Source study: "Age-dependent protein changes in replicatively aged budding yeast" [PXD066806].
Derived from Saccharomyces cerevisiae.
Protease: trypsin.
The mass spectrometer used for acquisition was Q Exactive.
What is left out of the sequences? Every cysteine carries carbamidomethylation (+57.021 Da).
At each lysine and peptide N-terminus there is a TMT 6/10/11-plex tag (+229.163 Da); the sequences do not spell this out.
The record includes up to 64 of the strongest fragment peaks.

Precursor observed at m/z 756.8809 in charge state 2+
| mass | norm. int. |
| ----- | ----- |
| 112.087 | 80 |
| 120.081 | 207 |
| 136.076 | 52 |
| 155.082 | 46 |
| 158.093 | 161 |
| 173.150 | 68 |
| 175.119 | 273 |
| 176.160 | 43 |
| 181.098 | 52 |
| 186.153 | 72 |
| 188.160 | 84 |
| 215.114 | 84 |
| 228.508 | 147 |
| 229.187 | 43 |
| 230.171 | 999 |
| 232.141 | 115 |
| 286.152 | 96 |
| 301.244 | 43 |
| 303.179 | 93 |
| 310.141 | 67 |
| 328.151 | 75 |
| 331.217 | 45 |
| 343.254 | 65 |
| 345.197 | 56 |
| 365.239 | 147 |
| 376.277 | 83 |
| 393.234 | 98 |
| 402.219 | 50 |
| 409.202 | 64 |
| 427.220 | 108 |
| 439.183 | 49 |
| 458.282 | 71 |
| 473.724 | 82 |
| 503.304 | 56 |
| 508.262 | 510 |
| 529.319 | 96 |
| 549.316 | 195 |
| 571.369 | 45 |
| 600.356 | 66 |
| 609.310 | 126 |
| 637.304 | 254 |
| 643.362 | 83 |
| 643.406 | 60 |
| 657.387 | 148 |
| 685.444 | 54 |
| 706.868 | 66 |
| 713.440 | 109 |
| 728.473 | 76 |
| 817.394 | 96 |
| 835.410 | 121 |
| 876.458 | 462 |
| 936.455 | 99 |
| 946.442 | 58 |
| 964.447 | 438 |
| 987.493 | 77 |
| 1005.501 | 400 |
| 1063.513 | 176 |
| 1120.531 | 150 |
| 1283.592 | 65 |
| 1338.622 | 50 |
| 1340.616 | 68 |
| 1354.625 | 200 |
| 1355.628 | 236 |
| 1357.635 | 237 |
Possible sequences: {"YDEPTEVFAGR": 0.99}
Modified residues: only the fixed ones; Formula: C65[13C]4H102N15[15N]O22; Precursor mass error: +0.9 ppm; Matched intensity: 67%; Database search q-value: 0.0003; From protein: E3 ubiquitin-protein ligase TOM1 (TOM1, Q03280); Residues: 1317-1327; Taxon: Saccharomyces cerevisiae; Order not fixed by the main ion series: P4-T5
Peak annotations: [(230.17, "cleaved tag"), (508.26, "b2+"), (876.46, "y8+"), (964.45, "b6+"), (1005.50, "y9+"), (175.12, "y1+"), (637.30, "b3+"), (120.08, "Imm-F"), (549.32, "y5+"), (1063.51, "b7+"), (158.09, "y1-NH3+"), (1120.53, "y10+"), (365.24, "a1+"), (609.31, "a3+"), (835.41, "b5+"), (232.14, "y2+"), (427.22, "int(PTEV)"), (936.46, "a6+"), (393.23, "b1+"), (286.15, "y3-NH3+"), (817.39, "b5-H2O+"), (303.18, "y3+"), (215.11, "y2-NH3+"), (112.09, "Imm-R-NH3"), (987.49, "y9-H2O+"), (328.15, "int(EPT)"), (310.14, "int(EPT-H2O)"), (946.44, "b6-H2O+"), (136.08, "Imm-Y")]